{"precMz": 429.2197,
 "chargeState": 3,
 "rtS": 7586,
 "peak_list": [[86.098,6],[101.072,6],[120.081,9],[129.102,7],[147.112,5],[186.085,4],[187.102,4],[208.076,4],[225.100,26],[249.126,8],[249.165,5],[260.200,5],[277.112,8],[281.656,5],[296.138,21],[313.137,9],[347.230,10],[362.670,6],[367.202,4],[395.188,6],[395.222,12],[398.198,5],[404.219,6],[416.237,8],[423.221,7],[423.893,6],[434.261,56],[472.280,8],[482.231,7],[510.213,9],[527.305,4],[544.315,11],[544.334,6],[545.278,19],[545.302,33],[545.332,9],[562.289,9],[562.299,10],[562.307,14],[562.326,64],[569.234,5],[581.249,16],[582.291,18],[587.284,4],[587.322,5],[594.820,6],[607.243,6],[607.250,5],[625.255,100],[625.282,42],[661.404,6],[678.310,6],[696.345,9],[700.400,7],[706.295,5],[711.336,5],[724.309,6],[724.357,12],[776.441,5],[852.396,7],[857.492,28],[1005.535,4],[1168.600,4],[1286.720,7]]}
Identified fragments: 147.11 y1, 260.20 y2, 347.23 y3, 434.26 y4, 562.33 y5, 281.66 y5++, 661.40 y6, 776.44 y7, 225.10 b2, 296.14 b3, 395.22 b4, 510.21 b5, 625.26 b6, 313.14 b6++, 724.31 b7, 362.67 b7++, 852.40 b8, 129.10 y1-H2O, 416.24 y4-H2O, 544.32 y5-H2O, 545.30 y5-NH3, 607.25 b6-H2O, 706.30 b7-H2O, 696.35 a7, 423.22 precursor-H2O+++, 86.10 imm. L/I, 101.07 imm. Q
Possible identities: {"SHAVDDVQSSLK": "confident, 99%"}
Mods: none
Calculated monoisotopic mass: 1284.6310 Da
Error: +4.9 ppm
Intensity explained: 57%
Cleavages seen: 10 of 11
Protein match: Tetraspanin (tspan7.S, A0A1L8H6I0)
Location: 138-149
Organism: Xenopus laevis
Precursor neutral mass: 1284.637 Da

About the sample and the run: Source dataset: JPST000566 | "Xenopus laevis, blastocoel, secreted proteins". Biological source: Xenopus laevis. The protease here was trypsin.